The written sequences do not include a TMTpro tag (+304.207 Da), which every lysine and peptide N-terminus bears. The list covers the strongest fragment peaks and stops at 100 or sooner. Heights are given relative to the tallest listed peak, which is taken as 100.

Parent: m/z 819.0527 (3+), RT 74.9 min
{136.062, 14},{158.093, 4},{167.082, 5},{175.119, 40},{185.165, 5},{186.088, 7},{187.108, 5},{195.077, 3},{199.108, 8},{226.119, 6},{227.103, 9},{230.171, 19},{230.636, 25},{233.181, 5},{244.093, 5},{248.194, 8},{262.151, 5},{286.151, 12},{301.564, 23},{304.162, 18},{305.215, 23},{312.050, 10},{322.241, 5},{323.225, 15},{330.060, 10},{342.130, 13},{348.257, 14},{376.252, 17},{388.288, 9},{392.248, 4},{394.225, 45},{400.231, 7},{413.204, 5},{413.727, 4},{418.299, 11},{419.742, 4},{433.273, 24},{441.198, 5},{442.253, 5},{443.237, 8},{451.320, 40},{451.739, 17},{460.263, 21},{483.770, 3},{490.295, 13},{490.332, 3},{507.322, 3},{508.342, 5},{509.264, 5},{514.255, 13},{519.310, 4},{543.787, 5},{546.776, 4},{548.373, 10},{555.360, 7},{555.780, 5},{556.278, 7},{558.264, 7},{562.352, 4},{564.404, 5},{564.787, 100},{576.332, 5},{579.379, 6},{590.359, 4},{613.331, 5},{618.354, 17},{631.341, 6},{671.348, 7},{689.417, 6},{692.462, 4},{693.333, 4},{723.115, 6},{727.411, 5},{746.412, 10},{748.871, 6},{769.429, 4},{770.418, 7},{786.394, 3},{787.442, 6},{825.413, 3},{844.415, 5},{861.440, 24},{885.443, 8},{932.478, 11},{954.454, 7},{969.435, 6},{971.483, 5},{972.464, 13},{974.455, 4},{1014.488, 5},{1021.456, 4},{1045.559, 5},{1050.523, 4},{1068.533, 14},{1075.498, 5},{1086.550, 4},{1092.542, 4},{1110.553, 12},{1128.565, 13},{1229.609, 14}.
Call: QGQQDALS(ph)DPEDVLDRER [secure, 99%]
Theoretical neutral mass: 2454.1349 Da
Mass error: +0.6 ppm
Share of listed intensity explained: 56%
Backbone bonds with an ion: 13 of 17
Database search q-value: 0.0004
Precursor neutral mass: 2454.136 Da
Annotated peaks:
175.119,y1 +R
304.162,y2 +E
460.263,y3 +R
230.636,y3^2+
787.442,y6 +VLD
394.225,y6^2+
451.739,y7^2+ +D
1128.565,y9 +PE
564.787,y9^2+
433.273,b1 +Q
490.295,b2 +G
618.354,b3 +Q
746.412,b4 +Q
861.440,b5 +D
932.478,b6 +A
1045.559,b7 +L
158.093,y1-NH3
286.151,y2-H2O
442.253,y3-H2O
443.237,y3-NH3
558.264,y4-NH3
671.348,y5-NH3
769.429,y6-H2O
770.418,y6-NH3
885.443,y7-NH3
1014.488,y8-NH3
1110.553,y9-H2O
555.780,y9-H2O^2+
556.278,y9-NH3^2+
748.871,y13-H3PO4^2+
844.415,b5-NH3
1229.609,b9-H3PO4
590.359,a3
786.394,parent-H3PO4^3+
186.088,int(GQ)
199.108,int(PE-CO)
227.103,int(PE)
244.093,int(QD)
342.130,int(DPE)
441.198,int(PEDV)
305.215,tag ion

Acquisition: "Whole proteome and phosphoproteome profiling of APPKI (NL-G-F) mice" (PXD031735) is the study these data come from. The sample was sourced from Mus musculus. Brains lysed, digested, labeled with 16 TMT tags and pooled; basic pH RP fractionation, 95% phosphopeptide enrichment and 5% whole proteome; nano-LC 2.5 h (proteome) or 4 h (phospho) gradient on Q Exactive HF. Conditions of this sample: material: brain. enzyme=trypsin. The mass spectrometer used was Q Exactive HF, with HCD as the fragmentation method.